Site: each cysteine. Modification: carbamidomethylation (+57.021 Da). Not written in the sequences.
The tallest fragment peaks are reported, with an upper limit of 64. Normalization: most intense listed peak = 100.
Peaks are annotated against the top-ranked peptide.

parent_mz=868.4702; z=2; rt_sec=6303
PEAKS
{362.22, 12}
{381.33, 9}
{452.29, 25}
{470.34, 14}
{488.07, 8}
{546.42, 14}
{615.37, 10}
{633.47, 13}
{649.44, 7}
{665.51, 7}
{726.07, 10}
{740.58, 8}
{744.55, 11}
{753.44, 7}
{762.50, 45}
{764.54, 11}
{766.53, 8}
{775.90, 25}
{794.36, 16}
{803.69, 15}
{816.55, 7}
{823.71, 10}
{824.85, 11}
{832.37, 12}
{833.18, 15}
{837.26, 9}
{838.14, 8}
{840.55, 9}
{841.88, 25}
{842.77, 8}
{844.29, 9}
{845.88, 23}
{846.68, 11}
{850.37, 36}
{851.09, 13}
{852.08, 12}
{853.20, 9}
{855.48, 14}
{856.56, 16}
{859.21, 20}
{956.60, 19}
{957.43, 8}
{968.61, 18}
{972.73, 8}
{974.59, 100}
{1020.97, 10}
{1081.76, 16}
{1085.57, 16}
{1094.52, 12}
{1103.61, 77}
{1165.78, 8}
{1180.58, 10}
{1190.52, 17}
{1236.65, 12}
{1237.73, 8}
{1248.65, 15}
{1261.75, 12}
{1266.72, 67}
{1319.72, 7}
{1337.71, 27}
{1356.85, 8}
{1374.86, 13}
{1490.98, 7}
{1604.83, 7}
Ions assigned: y4+ 362.22; y6+ +AI 546.42; y7+ +W[+31.9898] 764.54; y9+ +PI 974.59; y9++ 488.07; y10+ +E 1103.61; y11+ +Y 1266.72; y12+ +A 1337.71; y13++ +I 726.07; b5+ 470.34; b6+ +Y 633.47; b7+ +E 762.50; b9+ +PI 972.73; b10+ +W[+31.9898] 1190.52; b11+ +A 1261.75; b12+ +I 1374.86; y9-H2O+ 956.60; y10-H2O+ 1085.57; y11-H2O+ 1248.65; y12-H2O+ 1319.72; b4-H2O+ 381.33; b5-H2O+ 452.29; b6-H2O+ 615.37; b7-H2O+ 744.55; b12-H2O+ 1356.85; y9-H2O+ isotope 957.43
Leading candidate: SVVIAYEPIW[+31.9898]AIGTGK (90%)
Theoretical neutral mass: 1734.9192 Da; Precursor error: +3.8 ppm; Share of listed intensity explained: 55%; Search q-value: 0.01; Source protein: Triosephosphate isomerase (tpiA, A6QF83); Location: 163-178; Precursor neutral mass: 1734.926 Da

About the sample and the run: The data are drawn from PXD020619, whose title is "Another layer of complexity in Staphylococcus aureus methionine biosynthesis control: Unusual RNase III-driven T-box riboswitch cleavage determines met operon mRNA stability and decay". Species: Staphylococcus aureus subsp. aureus str. Newman. Recorded for this sample: strain: Newman; material: cells; medium: chemically defined medium without methionine; treatment: methionine addition after methionine deprivation; dose: 10 mM methionine; time: 60 min after methionine addition; method: Orbitrap Elite, label-free. The protein sample was treated with trypsin for digestion. MS2 fragmentation method: CID. Expect fragment mass errors of up to 0.5 m/z.